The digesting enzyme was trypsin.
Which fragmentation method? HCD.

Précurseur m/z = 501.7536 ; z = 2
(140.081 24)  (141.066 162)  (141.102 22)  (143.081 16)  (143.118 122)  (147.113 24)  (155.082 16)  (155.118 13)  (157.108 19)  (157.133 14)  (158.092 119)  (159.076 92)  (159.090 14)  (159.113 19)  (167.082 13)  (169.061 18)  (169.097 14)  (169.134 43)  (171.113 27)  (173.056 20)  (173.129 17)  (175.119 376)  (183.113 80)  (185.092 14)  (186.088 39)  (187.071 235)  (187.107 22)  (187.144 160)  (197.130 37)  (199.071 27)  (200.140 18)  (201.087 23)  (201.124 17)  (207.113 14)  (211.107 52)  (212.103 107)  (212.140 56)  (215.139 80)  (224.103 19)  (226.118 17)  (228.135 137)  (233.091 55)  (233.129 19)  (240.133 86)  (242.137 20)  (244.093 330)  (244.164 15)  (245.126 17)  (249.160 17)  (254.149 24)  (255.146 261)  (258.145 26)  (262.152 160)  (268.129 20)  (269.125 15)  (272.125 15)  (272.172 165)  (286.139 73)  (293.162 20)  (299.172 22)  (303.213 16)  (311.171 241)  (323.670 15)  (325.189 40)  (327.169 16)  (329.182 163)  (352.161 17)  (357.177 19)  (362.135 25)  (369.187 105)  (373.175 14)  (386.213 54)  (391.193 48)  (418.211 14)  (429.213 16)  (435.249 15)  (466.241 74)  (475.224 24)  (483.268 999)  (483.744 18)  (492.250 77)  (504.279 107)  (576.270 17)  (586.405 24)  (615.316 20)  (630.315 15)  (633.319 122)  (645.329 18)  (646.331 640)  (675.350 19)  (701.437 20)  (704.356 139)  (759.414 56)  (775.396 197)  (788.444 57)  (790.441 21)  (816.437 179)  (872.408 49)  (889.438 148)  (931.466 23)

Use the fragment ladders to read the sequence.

The uncharged mass of the precursor at m/z 501.7536 (2+) is 1001.493 Da.

The y ladder begins at 19.018 (water plus a proton) and is read from the C-terminus:
y1 175.119: +156.101 = R
y2 272.172: +97.053 = P
y3 386.213: +114.041 = N
y4 483.268: +97.055 = P
y5 646.331: +163.063 = Y
y6 759.414: +113.083 = L/I
y7 816.437: +57.023 = G
y8 931.466: +115.029 = D
Step from the last y ion to MH+: 71.03 = A

Start at 1.007 (a proton) and follow the b series from the N-terminus:
b? 187.071: +186.064 = a gap that may be W, or A + D, or E + G (this step gives no order)
b? 244.093: +57.022 = G
b? 357.177: +113.084 = L/I

Peptide match ADGLYPNPR; calc. mass 1001.493 Da. Telling L from I takes more than these masses.

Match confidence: 99%
What each peak is: int. GL-CO 143.118, y(1)-H2O 157.108, y(1)-NH3 158.092, a(2) 159.076, b(2)-H2O 169.061, int. GL 171.113, int. DG 173.056, y(1) 175.119, b(2) 187.071, int. PN 212.103, y(4)^2 242.137, b(3) 244.093, y(2)-NH3 255.146, y(2) 272.172, int. DGL 286.139, y(5)^2 323.670, a(4) 329.182, b(4) 357.177, y(3)-NH3 369.187, y(3) 386.213, y(4) 483.268, y(5) 646.331, y(6) 759.414, y(7) 816.437, y(8) 931.466